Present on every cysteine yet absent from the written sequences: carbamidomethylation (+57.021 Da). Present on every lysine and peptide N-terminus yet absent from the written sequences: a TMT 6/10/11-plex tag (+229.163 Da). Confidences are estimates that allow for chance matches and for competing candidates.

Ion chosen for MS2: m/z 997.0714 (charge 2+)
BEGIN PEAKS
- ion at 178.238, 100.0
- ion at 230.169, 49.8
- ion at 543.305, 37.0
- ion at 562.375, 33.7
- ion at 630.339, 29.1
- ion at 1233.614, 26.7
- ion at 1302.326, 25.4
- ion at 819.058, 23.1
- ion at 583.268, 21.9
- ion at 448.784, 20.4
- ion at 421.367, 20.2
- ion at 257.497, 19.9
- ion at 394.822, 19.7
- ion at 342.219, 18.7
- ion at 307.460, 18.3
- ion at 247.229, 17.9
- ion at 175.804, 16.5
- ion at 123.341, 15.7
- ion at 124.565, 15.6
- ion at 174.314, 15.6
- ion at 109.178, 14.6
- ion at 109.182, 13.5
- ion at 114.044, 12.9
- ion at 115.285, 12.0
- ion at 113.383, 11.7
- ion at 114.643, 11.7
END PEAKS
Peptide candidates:
- GNAASPLTYEVVVSK 0.90
Modified residues: only the fixed ones
Monoisotopic mass: 1992.1297 Da
Error: -0.7 ppm
Share of listed intensity explained: 28%
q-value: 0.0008
From protein: P-type domain-containing protein (MGAM, A0ABI7Z024)
Organism: Felis catus
Stretches of unproven order: G1-A4, P6-E10, V13-K15
Peak labels: 230.169 whole tag; 543.305 b4; 562.375 y3; 630.339 b5; 1233.614 b10

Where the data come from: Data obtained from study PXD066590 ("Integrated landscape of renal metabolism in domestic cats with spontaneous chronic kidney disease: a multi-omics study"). Sample: Felis catus. Experimental condition: material: kidney cortex. Digestion protease: trypsin. Instrument of acquisition: Orbitrap Fusion Lumos.